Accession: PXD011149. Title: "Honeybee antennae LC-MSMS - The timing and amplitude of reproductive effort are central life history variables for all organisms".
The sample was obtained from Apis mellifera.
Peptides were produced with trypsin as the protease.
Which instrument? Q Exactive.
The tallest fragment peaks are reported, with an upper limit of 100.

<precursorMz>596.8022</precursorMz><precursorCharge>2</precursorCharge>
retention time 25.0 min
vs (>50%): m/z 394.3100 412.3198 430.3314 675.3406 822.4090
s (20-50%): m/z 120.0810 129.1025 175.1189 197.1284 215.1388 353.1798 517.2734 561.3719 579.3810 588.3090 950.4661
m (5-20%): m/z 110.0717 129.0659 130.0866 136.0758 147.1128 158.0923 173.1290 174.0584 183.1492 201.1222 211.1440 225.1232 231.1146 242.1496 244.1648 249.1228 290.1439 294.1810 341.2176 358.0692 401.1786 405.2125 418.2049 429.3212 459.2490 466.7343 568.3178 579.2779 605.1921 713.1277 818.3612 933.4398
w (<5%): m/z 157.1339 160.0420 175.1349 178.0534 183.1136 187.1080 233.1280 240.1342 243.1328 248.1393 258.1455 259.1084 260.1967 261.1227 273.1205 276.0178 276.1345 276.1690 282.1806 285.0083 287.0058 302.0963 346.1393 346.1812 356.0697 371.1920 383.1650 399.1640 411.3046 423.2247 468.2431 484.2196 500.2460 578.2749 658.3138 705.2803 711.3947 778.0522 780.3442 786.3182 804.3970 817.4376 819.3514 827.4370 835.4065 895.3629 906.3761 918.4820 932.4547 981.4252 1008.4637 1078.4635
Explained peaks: 175.1189 y1+ +R, 290.1439 y2+ +D, 418.2049 y3+ +Q, 517.2734 y4+ +V, 588.3090 y5+ +A, 675.3406 y6+ +S, 822.4090 y7+ +F, 950.4661 y8+ +Q, 243.1328 b2+ +EI, 371.1920 b3+ +Q, 158.0923 y1-NH3+, 273.1205 y2-NH3+, 401.1786 y3-NH3+, 804.3970 y7-H2O+, 932.4547 y8-H2O+, 933.4398 y8-NH3+, 466.7343 y8-H2O++, 225.1232 b2-H2O+, 353.1798 b3-H2O+, 500.2460 b4-H2O+, 658.3138 b6-H2O+, 215.1388 a2+, 240.1342 internal SAV-H2O, 242.1496 internal IQ, 248.1393 internal QF-CO, 258.1455 internal SAV, 276.1345 internal QF, 405.2125 internal FSAV, 120.0810 imm F
Likeliest peptide: EIQFSAVQDR, probability 99%
Molecular formula: C51H81N15O18; Monoisotopic mass: 1191.5884 Da; Precursor mass error: +1.2 ppm; Intensity explained: 43%